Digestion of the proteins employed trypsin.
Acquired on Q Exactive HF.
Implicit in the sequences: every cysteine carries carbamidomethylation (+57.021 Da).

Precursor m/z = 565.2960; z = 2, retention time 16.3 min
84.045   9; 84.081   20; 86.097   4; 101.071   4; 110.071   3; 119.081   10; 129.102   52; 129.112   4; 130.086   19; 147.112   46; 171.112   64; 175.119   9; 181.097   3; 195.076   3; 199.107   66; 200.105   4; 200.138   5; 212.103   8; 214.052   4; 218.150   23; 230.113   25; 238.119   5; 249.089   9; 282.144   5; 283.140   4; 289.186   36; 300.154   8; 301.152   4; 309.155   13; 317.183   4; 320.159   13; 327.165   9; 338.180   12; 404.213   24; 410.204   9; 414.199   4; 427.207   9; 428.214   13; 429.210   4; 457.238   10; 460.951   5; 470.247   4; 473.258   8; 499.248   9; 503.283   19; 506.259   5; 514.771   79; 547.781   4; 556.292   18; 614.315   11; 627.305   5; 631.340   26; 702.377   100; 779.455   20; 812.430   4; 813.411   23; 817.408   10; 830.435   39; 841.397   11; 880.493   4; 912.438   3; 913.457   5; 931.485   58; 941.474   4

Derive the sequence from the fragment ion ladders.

Precursor record: m/z 565.2960 | charge 2+ | neutral mass 1128.577 Da.

The y ladder begins at 19.018 (water plus a proton) and is read from the C-terminus:
y1 147.112: +128.094 = K
y2 218.150: +71.038 = A
y3 289.186: +71.036 = A
y4 404.213: +115.027 = D
y5 503.283: +99.070 = V
y6 631.340: +128.057 = Q
y7 702.377: +71.037 = A
y8 830.435: +128.058 = Q
y9 931.485: +101.050 = T
Step from the last y ion to MH+: 198.10 = a gap that may be P + T (this step gives no order)

From a start of one proton (1.007), the b ions read from the N-terminal end:
b2 199.107: +198.100 = a gap that may be P + T (this step gives no order)
b3 300.154: +101.047 = T
b4 428.214: +128.060 = Q
b5 499.248: +71.034 = A
b6 627.305: +128.057 = Q
b8 841.397: +214.092 = a gap that may be D + V (this step gives no order)
b9 912.438: +71.041 = A
From: last b ion; to: whole peptide (MH+ - H2O); difference: 199.14 = a gap that may be A + K (this step gives no order)

Sequence with mass gaps: [198.100 Da]TQAQVDAAK.

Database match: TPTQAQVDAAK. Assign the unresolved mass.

The gap of 198.100 is TP, calculated 198.100.
Peptide mass: 1128.578 Da (calculated).

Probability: 99%
Labelled peaks:
ion	m/z
y7	702.377
y10++	514.771
b2	199.107
a2	171.112
y9	931.485
y1-H2O	129.102
y1	147.112
y8	830.435
y3	289.186
y6	631.340
internal-TQ	230.113
y4	404.213
y8-NH3	813.411
y2	218.150
imm(K-NH3)	84.081
y1-NH3	130.086
y5	503.283
precursor-H2O++	556.292
b4	428.214
internal-PTQ-H2O	309.155
y6-NH3	614.315
b8	841.397
y9-H2O++	457.238
internal-PTQ	327.165
b4-H2O	410.204
imm(Q-NH3)	84.045
b5	499.248
internal-TQ-H2O	212.103
b3	300.154
y2-H2O	200.138
b6	627.305
b3-H2O	282.144
y10-NH3++	506.259
imm(Q)	101.071
y8-H2O	812.430
internal-AQVD	414.199
internal-TQA	301.152
internal-TQAQ	429.210
internal-TQA-H2O	283.140
b9	912.438
b2-H2O	181.097